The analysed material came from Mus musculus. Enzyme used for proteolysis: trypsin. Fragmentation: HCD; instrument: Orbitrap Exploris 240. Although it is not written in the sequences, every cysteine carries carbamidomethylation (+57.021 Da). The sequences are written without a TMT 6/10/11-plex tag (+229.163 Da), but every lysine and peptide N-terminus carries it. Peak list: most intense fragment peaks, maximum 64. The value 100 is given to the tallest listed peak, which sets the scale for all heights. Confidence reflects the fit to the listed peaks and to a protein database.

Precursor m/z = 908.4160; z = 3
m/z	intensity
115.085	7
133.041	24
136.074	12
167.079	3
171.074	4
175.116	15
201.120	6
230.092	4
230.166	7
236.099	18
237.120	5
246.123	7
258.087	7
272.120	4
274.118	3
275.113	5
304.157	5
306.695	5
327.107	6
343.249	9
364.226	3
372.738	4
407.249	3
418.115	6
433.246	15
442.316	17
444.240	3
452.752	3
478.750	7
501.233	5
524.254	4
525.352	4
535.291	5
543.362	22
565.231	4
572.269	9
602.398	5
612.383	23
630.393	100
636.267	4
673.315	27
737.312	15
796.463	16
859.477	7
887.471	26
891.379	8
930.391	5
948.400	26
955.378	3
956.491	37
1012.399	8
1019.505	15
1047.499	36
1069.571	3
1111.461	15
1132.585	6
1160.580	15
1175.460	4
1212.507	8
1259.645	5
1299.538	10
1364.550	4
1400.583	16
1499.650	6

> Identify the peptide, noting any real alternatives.
LVTSPCCIVTSTYGW(+31.99)TANM(+15.99)ER
Estimated probability: 0.90
Competing matches: none close

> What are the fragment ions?
y1 at 175.116, y2 at 304.157, y4 at 565.231, y5 at 636.267, y6 at 737.312, y7 at 955.378, y8 at 1012.399, y9 at 1175.460, b1 at 343.249, b2 at 442.316, b3 at 543.362, b4 at 630.393, b6 at 887.471, b7 at 1047.499, b8 at 1160.580, b9 at 1259.645, y4-CH4SO at 501.233, y5-CH4SO at 572.269, y6-CH4SO at 673.315, y7-CH4SO at 891.379, y8-CH4SO at 948.400, y9-CH4SO at 1111.461, y10-CH4SO at 1212.507, y11-CH4SO at 1299.538, y12-CH4SO at 1400.583, y13-CH4SO at 1499.650, b3-H2O at 525.352, b4-H2O at 612.383, a4 at 602.398, a6 at 859.477, a7 at 1019.505, a8 at 1132.585, internal VT at 201.120, internal PC-CO at 230.092, internal CI-CO at 246.123, internal PC at 258.087, internal CI at 274.118, internal PCC at 418.115, immonium C(cam) at 133.041, immonium Y at 136.074, tag ion at 230.166

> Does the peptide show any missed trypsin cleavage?
It has none.

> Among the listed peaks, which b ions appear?
b1, b2, b3, b4, b6, b7, b8 and b9.